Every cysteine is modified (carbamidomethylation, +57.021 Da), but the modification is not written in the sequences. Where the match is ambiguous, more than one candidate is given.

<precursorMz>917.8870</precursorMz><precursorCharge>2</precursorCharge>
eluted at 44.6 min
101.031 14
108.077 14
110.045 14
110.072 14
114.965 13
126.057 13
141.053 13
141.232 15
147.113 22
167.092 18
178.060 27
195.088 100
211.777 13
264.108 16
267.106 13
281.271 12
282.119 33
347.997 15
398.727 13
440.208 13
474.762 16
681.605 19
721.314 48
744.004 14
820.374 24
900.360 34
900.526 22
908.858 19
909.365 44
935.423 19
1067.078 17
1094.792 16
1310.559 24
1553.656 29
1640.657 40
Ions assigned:
110.072 → Imm-H
147.113 → y1
167.092 → a2
195.088 → b2
264.108 → b3-H2O
282.119 → b3
721.314 → y6
820.374 → y7
900.360 → b8
909.365 → prec-NH3²⁺
935.423 → y8
1310.559 → y11
1553.656 → y13
1640.657 → y14
Potential peptides: {"GHSNENFNDVGDECLK": "90%"}
Modified residues: only the fixed ones; Formula: C74H111N23O30S; Precursor error: +0.4 ppm; Share of listed intensity explained: 59%; Bond coverage: 7 of 15; Precursor neutral mass: 1833.759 Da; Residues whose order the peaks leave open: G1-H2, N4-E5, N6-N8, G11-L15

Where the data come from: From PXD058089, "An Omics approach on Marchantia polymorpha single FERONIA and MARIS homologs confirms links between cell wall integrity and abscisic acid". Sampled organism(s): Marchantia polymorpha. Sample conditions: run type: fraction series; material: thallus with rhizoids; pooled conditions: Tak-1, Tak-2, Mpfer-1, Mpmri-1; extract: strong cation exchange fractionation; fraction: SCX fraction 6. Digestion of the proteins employed trypsin. Instrument = Q Exactive Plus; fragmentation = HCD.